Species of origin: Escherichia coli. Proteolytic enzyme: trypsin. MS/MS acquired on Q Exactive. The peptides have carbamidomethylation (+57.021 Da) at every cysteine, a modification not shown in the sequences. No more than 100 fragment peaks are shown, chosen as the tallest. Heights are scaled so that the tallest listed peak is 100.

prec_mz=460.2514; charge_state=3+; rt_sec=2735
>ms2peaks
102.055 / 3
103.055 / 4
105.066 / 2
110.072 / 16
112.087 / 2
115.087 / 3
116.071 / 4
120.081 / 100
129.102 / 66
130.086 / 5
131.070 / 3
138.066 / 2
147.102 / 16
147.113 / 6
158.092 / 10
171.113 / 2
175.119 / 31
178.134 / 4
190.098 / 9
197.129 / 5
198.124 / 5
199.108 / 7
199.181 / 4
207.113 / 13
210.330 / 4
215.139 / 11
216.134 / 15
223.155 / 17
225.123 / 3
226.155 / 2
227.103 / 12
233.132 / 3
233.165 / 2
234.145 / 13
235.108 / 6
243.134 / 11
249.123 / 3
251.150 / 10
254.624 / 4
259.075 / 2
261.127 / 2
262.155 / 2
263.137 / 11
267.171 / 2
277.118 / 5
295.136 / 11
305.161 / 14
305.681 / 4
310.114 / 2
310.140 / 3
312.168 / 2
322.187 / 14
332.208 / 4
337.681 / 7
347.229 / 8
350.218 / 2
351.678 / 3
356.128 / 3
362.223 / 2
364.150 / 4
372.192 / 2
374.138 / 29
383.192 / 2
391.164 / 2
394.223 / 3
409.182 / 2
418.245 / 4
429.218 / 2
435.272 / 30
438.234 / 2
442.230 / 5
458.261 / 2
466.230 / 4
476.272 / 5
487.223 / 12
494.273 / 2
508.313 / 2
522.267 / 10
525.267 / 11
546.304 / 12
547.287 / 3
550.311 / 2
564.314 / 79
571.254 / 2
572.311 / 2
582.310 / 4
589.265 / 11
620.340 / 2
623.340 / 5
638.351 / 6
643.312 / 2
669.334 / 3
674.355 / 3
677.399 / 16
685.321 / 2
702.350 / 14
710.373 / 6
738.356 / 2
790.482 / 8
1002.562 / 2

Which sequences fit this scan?
SKPEM[Oxidation]LIELFR
How sure: 95%

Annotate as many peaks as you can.
102.055,E immonium
112.087,R-NH3 immonium
120.081,F immonium
158.092,y1-NH3
175.119,y1
198.124,b2-H2O
199.108,b2-NH3
215.139,internal-IE-CO
216.134,b2
225.123,internal-IE-H2O
226.155,internal-KP
227.103,internal-PE
233.132,internal-M[Oxidation]L-CO
243.134,internal-IE
261.127,internal-M[Oxidation]L
295.136,b5++
305.161,y2-NH3
322.187,y2
351.678,b6++
356.128,internal-PEM[Oxidation]-H2O
374.138,internal-PEM[Oxidation]
418.245,y3-NH3
435.272,y3
442.230,b4
487.223,internal-PEM[Oxidation]L
525.267,y8-NH3++
546.304,y4-H2O
547.287,y4-NH3
550.311,y9-CH4SO++
564.314,y4
571.254,b5-H2O
582.310,y9++
589.265,b5
638.351,b6-CH4SO
674.355,a6
677.399,y5
685.321,b6-NH3
702.350,b6
790.482,y6
1002.562,y8-CH4SO
Likely also present: HIVDGFSFELSK (3+, m/z 460.24): y1 147.113, y2 234.145, b2 251.150, y3 347.229, b3 350.218, y4 476.272, b5 522.267, y5 623.340, b6 669.334, y6 710.373